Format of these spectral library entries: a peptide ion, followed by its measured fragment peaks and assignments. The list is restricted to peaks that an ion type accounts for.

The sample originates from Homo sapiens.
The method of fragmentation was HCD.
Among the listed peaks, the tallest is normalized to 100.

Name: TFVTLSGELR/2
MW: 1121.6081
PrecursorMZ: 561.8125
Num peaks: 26
120.081 13 immonium F
173.129 3 internal-VT-28
175.119 8 y1
183.113 1 internal-VT-18
187.145 2 internal-TL-28
197.129 1 internal-TL-18
201.124 6 internal-VT
215.139 1 internal-TL
221.129 100 a2
249.124 44 b2
271.177 3 y2-17
274.104 3 internal-SGE
288.204 19 y2
330.182 3 b3-18
348.192 4 b3
387.187 2 internal-LSGE
431.229 3 b4-18
449.240 1 b4
474.269 10 y4
656.377 1 y6-18
657.362 1 y6-17
674.385 19 y6
757.416 2 y7-18
775.432 42 y7
856.493 4 y8-18
874.501 33 y8
Match confidence: very high

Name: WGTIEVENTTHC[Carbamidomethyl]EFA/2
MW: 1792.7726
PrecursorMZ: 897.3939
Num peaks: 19
159.092 100 immonium W
187.144 36 internal-TI-28
215.139 17 internal-TI
237.123 17 y2
244.108 46 b2
290.080 25 internal-C[Carbamidomethyl]E
298.097 21 internal-HC[Carbamidomethyl]
327.145 42 b3-18
345.156 82 b3
401.203 18 internal-GTIE
427.140 12 internal-HC[Carbamidomethyl]E
437.151 12 internal-C[Carbamidomethyl]EF
663.255 51 y5
764.302 14 y6
979.395 14 y8
1108.439 19 y9
1207.503 19 y10
1336.554 21 y11
1449.636 12 y12
Match confidence: very high